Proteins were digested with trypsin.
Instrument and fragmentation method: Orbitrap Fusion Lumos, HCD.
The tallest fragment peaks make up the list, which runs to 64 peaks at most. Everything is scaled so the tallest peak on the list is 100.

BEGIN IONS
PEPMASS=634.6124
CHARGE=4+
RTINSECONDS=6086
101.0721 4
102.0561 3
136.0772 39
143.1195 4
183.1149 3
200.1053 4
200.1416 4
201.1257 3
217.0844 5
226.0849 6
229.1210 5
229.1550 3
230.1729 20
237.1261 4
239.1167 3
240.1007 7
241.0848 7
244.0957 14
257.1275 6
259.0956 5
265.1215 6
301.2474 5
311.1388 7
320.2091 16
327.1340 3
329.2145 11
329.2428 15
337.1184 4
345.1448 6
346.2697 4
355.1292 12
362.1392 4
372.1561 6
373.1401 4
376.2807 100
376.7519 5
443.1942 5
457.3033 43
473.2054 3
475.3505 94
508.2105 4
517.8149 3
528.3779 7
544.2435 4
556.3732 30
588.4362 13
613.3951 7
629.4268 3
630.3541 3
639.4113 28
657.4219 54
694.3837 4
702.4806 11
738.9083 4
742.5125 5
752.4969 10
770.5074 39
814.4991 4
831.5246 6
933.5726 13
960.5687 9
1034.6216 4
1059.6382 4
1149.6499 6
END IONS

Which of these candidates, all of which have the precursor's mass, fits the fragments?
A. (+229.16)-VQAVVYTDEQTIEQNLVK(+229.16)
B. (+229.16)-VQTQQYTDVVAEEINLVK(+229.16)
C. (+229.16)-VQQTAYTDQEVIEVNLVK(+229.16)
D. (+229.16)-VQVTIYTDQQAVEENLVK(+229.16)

It's D: (+229.16)-VQVTIYTDQQAVEENLVK(+229.16). Matched b and y ions per candidate: 6 for A, 6 for B, 6 for C and 15 for D.

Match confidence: 99%
Peak annotations:
y1 +K(+229.16)	376.28
y2 +V	475.35
y3 +L	588.44
y4 +N	702.48
y5 +E	831.52
y6 +E	960.57
y7 +V	1059.64
b1 +(+229.16)-V	329.24
b2 +Q	457.30
b3 +V	556.37
b4 +T	657.42
b5 +I	770.51
b6 +Y	933.57
b7 +T	1034.62
b8 +D	1149.65
y5-NH3	814.50
b4-H2O	639.41
b5-H2O	752.50
a1	301.25
a3	528.38
a4	629.43
a5	742.51
p-NH3++++	630.35
int(VT-H2O)	183.11
int(QA)	200.11
int(VT)	201.13
int(TD)	217.08
int(VE)	229.12
int(YT-CO)	237.13
int(EE-H2O)	241.08
int(DQ)	244.10
int(QQ)	257.13
int(EE)	259.10
int(YT)	265.12
int(TDQ-H2O)	327.13
int(TDQ)	345.14
int(EEN-H2O)	355.13
int(DQQ)	372.16
int(EEN)	373.14
int(DQQA)	443.19
int(TDQQ)	473.21
int(YTDQ)	508.21
immonium Q	101.07
immonium E	102.06
immonium Y	136.08
tag ion	230.17